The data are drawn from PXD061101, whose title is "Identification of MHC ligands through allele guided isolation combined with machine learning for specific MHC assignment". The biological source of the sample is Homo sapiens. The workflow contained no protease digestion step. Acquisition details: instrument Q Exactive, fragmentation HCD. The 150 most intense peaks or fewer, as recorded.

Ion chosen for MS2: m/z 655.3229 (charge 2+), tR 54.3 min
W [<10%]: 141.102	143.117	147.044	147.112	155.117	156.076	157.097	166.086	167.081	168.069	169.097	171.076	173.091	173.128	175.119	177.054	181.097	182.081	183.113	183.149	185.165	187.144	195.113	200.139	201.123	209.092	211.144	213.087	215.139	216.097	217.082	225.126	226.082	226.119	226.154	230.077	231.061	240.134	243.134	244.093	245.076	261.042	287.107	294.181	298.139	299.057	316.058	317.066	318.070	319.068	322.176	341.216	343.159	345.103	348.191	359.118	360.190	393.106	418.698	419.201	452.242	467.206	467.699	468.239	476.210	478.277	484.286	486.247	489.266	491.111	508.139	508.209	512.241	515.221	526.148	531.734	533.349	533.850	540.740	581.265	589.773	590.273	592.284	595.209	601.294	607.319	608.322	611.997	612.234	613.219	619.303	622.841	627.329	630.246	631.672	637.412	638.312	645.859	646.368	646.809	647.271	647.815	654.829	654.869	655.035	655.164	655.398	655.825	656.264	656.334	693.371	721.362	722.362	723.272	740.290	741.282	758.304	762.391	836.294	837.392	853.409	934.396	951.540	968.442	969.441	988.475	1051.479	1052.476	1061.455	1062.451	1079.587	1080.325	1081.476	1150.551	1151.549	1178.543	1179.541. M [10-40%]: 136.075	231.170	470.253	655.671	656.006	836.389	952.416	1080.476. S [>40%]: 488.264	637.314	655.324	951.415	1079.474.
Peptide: (pyro)-QPIRENDDQVL 0.99
Chemical formula: C55H88N16O21
Calculated monoisotopic mass: 1308.6310 Da
Intensity explained: 53%
Bonds covered: 9 of 10
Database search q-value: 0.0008
Source protein: DmX-like protein 1 (DMXL1, Q9Y485)
Precursor neutral mass: 1308.631 Da
Labelled peaks: prec(2+) = 655.324, b9 = 1079.474, b8 = 951.415, b9 M+1 = 1080.476, b7 = 836.389, b8 M+1 = 952.416, y2 = 231.170, b6 = 721.362, a3 = 294.181, b5 = 607.319, b4 = 478.277, b10 = 1178.543, a10 = 1150.551, b10(2+) = 589.773, b7 M+1 = 837.392, b8(2+) = 476.210, b2 = 209.092, a9 = 1051.479, b8-NH3(2+) = 467.699, internal EN = 244.093, b10 M+1 = 1179.541, b6 M+1 = 722.362, prec(2+) M+1 = 655.825, b8-H2O(2+) = 467.206, internal DD = 231.061, a10 M+1 = 1151.549, b9-NH3 = 1062.451, a2 = 181.097, a9 M+1 = 1052.476, internal EN-H2O = 226.082, b9 M+2 = 1081.476, internal PI-CO = 183.149, internal REND = 515.221, internal ND = 230.077, b7(2+) = 418.698, internal EN-CO = 216.097, y3-H2O = 341.216, a6 = 693.371, b5 M+1 = 608.322, internal END = 359.118, internal NDD = 345.103, y8 = 988.475, internal DQV = 343.159, b7(2+) M+1 = 419.201, b3 = 322.176, b8-NH3 = 934.396, b10(2+) M+1 = 590.273, b9-H2O = 1061.455, prec-NH3(2+) = 646.809, internal PI = 211.144, b10-NH3(2+) = 581.265